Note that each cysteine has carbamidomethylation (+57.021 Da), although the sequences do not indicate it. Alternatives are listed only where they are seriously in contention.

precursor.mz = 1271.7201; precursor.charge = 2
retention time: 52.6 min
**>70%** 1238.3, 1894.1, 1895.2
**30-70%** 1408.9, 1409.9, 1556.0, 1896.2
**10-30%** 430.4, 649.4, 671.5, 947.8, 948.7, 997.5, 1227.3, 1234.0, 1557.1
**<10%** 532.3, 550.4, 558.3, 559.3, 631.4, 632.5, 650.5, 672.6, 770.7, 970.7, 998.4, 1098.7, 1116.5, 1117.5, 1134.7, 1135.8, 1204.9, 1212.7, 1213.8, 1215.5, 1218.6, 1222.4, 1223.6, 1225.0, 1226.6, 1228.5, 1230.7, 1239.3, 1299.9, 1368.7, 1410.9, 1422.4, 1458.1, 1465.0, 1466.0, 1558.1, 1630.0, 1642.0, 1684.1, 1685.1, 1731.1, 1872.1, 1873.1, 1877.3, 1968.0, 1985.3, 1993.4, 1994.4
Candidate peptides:
- VSSYLVPIQFPVNQSLVLQPSVK: 99%
Mods: none
Calculated monoisotopic mass: 2541.4207 Da
Share of listed intensity explained: 64%
Backbone bonds with an ion: 12 of 22
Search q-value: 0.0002
Organism: Homo sapiens
Observed mass: 2541.426 Da
Residues the ladder does not order: S2-L5, P7-I8, P11-V12, Q14-L16, P20-K23
Fragment annotation:
430.4	y4
532.3	b5-H2O
550.4	b5
558.3	y5
631.4	b6-H2O
649.4	b6
650.5	b6 13C
671.5	y6
672.6	y6 13C
770.7	y7
947.8	y17++
997.5	y18++
1098.7	y10
1134.7	b10
1135.8	b10 13C
1212.7	y11
1222.4	y22++
1408.9	y13
1409.9	y13 13C
1556.0	y14
1557.1	y14 13C
1642.0	b15-H2O
1684.1	y15
1685.1	y15 13C
1872.1	b17
1873.1	b17 13C
1894.1	y17
1895.2	y17 13C
1985.3	b18
1993.4	y18
1994.4	y18 13C

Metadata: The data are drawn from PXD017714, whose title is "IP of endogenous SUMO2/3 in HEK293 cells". The analysed material came from Homo sapiens. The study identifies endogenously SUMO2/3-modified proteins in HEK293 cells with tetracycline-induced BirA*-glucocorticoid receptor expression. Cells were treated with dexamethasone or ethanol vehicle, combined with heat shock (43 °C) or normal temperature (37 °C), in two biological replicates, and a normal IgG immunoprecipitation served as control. Proteolysis was carried out with trypsin. Setup: LTQ Orbitrap Elite, CID. Expect fragment mass errors of up to 0.5 m/z.